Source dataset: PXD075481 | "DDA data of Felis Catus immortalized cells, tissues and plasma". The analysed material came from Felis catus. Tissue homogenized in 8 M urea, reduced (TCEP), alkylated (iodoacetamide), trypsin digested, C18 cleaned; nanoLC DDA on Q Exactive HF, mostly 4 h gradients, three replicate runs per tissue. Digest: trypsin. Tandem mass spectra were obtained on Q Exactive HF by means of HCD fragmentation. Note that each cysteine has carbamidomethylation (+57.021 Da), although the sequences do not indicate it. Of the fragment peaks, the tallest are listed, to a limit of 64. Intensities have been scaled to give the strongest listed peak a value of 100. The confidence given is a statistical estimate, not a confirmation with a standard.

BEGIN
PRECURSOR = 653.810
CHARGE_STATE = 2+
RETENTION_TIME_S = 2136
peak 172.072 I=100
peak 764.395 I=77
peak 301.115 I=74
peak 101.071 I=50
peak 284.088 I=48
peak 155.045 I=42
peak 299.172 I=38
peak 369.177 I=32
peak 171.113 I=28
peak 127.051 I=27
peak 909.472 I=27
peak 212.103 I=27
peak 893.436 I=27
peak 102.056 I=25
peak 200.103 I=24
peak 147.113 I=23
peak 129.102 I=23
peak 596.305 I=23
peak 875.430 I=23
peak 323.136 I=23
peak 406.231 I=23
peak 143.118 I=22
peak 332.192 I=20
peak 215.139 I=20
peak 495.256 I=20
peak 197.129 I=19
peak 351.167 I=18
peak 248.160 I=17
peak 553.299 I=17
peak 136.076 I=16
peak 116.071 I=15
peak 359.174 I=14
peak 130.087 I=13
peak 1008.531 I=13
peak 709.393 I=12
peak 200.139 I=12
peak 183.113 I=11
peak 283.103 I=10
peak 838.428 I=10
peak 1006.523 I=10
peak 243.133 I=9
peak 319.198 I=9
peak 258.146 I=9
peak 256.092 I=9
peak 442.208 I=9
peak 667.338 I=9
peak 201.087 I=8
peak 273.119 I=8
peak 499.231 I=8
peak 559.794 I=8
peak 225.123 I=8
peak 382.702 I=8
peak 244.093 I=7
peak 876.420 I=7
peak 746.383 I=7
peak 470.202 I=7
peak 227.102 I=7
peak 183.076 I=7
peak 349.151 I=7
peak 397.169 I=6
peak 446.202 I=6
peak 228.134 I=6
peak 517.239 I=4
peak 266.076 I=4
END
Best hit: GNEIEPNFSATK - probable, 90%
Molecular formula: C56H87N15O21 | Intensity explained: 58% | Cleavages seen: 10 of 11 | From protein: Arpin (LOC102901344, A0ABI7YP83) | Location: 78-89 | Measured neutral mass: 1305.605 Da
Fragment assignments:
| m/z | ion |
|---|---|
| 102.056 | immonium E |
| 129.102 | y1-H2O |
| 130.087 | y1-NH3 |
| 147.113 | y1 |
| 155.045 | b2-NH3 |
| 172.072 | b2 |
| 212.103 | int. PN |
| 215.139 | int. EI-CO |
| 225.123 | int. EI-H2O |
| 227.102 | int. EP |
| 243.133 | int. EI |
| 244.093 | int. NE |
| 248.160 | y2 |
| 273.119 | a3 |
| 283.103 | b3-H2O |
| 284.088 | b3-NH3 |
| 301.115 | b3 |
| 319.198 | y3 |
| 349.151 | int. NFS |
| 359.174 | int. PNF |
| 382.702 | y7^2 |
| 397.169 | b4-NH3 |
| 406.231 | y4 |
| 446.202 | int. PNFS |
| 495.256 | y9-NH3^2 |
| 517.239 | int. PNFSA |
| 553.299 | y5 |
| 667.338 | y6 |
| 746.383 | y7-H2O |
| 764.395 | y7 |
| 875.430 | y8-H2O |
| 893.436 | y8 |
| 1006.523 | y9 |